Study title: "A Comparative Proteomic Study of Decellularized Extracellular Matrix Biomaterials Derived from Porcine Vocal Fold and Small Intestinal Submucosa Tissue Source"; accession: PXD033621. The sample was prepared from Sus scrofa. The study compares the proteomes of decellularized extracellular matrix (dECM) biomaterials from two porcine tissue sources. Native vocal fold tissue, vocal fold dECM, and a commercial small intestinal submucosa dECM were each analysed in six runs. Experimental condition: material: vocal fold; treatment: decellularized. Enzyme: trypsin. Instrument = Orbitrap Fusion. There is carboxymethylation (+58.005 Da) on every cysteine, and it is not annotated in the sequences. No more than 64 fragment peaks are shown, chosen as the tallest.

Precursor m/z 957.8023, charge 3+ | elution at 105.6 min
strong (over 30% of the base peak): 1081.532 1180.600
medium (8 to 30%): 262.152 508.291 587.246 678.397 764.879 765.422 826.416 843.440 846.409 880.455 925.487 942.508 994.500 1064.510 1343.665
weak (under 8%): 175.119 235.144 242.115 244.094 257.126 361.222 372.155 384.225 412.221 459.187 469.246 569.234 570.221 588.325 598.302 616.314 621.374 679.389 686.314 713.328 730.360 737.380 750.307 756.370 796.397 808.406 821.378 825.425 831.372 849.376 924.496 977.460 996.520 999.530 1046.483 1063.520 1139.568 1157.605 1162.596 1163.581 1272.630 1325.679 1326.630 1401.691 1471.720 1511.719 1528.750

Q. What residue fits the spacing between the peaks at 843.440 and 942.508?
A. The step is 99.068; valine (V) has residue mass 99.068 and matches it.

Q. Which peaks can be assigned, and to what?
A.
y1 175.12
y2 262.15
y3 361.22
y4 508.29
y5 621.37
y6 678.40
y7 765.42
y8 880.46
y9 994.50
y10 1081.53
y11 1180.60
y12 1343.67
y13 1471.72
b3 242.12
b5 412.22
b6 469.25
b7 616.31
b8 730.36
b9 843.44
b10 942.51
b11 999.53
b13 1157.61
b14 1272.63
b16 1528.75
y10-H2O 1063.52
y10-NH3 1064.51
y11-H2O 1162.60
y11-NH3 1163.58
y12-NH3 1326.63
b7-H2O 598.30
b8-NH3 713.33
b9-H2O 825.43
b9-NH3 826.42
b10-H2O 924.50
b10-NH3 925.49
b16-NH3 1511.72
a5 384.23
int. DQ 244.09
int. QQ 257.13
int. DQQ 372.16

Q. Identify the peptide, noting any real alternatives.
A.
  GPSGLGFNIVGGTDQQYVSNDSGIFVSR: 0.99

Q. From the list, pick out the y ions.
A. y1, y2, y3, y4, y5, y6, y7, y8, y9, y10, y11, y12 and y13.

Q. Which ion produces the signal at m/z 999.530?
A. The peak at m/z 999.530 belongs to b11, i.e. the first 11 residues (GPSGLGFNIVG), charge 1+.